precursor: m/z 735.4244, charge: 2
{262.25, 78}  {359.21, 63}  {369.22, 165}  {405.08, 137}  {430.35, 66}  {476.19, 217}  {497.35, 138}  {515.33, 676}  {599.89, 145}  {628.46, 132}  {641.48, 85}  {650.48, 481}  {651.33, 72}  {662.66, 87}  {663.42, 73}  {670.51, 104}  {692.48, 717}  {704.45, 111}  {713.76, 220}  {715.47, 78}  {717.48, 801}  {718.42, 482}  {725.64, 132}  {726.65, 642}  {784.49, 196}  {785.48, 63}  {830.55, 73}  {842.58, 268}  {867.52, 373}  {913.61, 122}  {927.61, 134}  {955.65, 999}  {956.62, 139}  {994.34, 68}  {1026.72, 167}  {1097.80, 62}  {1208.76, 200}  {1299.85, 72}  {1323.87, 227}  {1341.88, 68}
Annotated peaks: 262.25: y2+ +DK; 515.33: y5+ +PGV; 628.46: y6+ +I; 784.49: y7+ +R; 913.61: y8+ +E; 1026.72: y9+ +L; 1097.80: y10+ +A; 599.89: y11++ +T; 1299.85: y12+ +T; 650.48: y12++; 842.58: b8+; 955.65: b9+ +I; 1208.76: b12+ +PGV; 1323.87: b13+ +D; 662.66: b13++; 497.35: y5-H2O+; 641.48: y12-H2O++; 927.61: a9+; 726.65: parent-H2O++; 785.48: y7+ isotope; 956.62: b9+ isotope
Suggested sequence: AVTTALERIPGVDK
Assignment confidence: 99%
Formula: C64H112N18O21
Backbone bonds with an ion: 10 of 13
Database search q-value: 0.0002
Protein: Heavy metal-binding protein (BAE30_07120, A0A1E7YWE0)
Species: Acidithiobacillus caldus
Measured neutral mass: 1468.834 Da
Residues whose order the peaks leave open: A1-V2, P10-V12

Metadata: The sample derives from Acidithiobacillus caldus. Recorded for this sample: strain: DSM 8584; genome: GCF_000175575.2; setting: axenic continuous culture, 38 °C; medium: Mackintosh basal salt medium with 5 mM potassium tetrathionate, pH 2.0. The peptides come from proteins digested with trypsin. The spectra come from LTQ Orbitrap Elite, and fragmentation was by CID. The fragment scans are low resolution (about ±0.5 m/z).